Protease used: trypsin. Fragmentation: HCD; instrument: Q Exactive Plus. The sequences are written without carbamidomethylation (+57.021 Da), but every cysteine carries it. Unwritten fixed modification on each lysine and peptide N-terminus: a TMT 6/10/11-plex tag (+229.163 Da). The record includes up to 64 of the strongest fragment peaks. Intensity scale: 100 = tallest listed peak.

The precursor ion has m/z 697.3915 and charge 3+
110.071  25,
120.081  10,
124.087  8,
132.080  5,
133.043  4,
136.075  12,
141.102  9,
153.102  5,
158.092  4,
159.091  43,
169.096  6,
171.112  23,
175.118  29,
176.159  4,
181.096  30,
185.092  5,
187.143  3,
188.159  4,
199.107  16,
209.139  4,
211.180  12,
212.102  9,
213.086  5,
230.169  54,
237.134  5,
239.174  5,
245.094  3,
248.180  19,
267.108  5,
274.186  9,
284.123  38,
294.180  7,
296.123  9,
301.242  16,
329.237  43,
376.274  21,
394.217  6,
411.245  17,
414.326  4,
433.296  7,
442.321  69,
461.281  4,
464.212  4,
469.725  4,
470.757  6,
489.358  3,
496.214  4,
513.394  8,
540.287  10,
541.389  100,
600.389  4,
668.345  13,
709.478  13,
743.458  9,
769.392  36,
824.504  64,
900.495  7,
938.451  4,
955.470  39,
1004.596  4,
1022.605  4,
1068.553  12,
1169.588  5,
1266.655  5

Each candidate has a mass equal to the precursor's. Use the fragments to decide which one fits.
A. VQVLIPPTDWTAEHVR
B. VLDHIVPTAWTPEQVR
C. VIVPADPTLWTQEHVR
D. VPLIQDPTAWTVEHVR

VIVPADPTLWTQEHVR, option C. In terms of matched b and y ions, the counts are 5 for A, 4 for B, 15 for C and 5 for D.

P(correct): 99%
Annotated peaks: {"110.071": "Imm-H", "141.102": "internal-PA-CO", "158.092": "y1-NH3", "159.091": "Imm-W", "169.096": "internal-PA", "171.112": "internal-PT-CO", "175.118": "y1", "181.096": "internal-PT-H2O", "185.092": "internal-DP-CO", "199.107": "internal-PT", "209.139": "internal-HV-CO", "213.086": "internal-DP", "230.169": "intact tag", "237.134": "internal-HV", "267.108": "internal-EH", "274.186": "y2", "284.123": "internal-PAD", "301.242": "a1", "329.237": "b1", "394.217": "y3-NH3", "411.245": "y3", "414.326": "a2", "442.321": "b2", "469.725": "y7-NH3 2+", "496.214": "internal-TQEH", "513.394": "a3", "540.287": "y4", "541.389": "b3", "668.345": "y5", "709.478": "b5", "769.392": "y6", "824.504": "b6", "938.451": "y7-NH3", "955.470": "y7", "1004.596": "b8-H2O", "1022.605": "b8", "1068.553": "y8", "1266.655": "y10"}